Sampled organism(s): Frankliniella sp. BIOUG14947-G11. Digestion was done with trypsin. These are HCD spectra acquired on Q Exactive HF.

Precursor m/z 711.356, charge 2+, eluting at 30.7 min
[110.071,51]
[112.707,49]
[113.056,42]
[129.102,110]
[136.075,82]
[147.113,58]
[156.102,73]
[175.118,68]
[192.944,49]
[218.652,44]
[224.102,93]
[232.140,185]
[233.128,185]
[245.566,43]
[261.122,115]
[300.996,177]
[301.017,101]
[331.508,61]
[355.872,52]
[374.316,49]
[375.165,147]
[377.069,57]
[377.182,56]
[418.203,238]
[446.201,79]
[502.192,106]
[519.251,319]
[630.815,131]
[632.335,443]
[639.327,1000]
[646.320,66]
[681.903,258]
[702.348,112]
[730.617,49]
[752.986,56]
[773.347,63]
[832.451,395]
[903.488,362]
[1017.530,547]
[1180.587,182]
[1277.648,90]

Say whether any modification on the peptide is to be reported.
Yes. Present: lactylation on K7.

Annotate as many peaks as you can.
y(11)++ at 639.327, y(9) at 1017.530, y(6) at 632.335, y(7) at 832.451, y(8) at 903.488, y(5) at 519.251, y(4) at 418.203, internal PY-CO at 233.128, y(2) at 232.140, y(10) at 1180.587, internal PYN at 375.165, y(11)-NH3++ at 630.815, internal PY at 261.122, prec-H2O++ at 702.348, b(5)-NH3 at 502.192, b(3)-H2O at 224.102, y(11) at 1277.648, imm Y at 136.075, internal PYNA at 446.201, y(1) at 175.118, internal PYNAK[+72.0211] at 646.320, b(7)-NH3 at 773.347

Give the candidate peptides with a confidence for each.
GSPYNAK[+72.0211]ITGEGR (90%)

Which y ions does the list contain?
y1, y2, y4, y5, y6, y7, y8, y9, y10 and y11.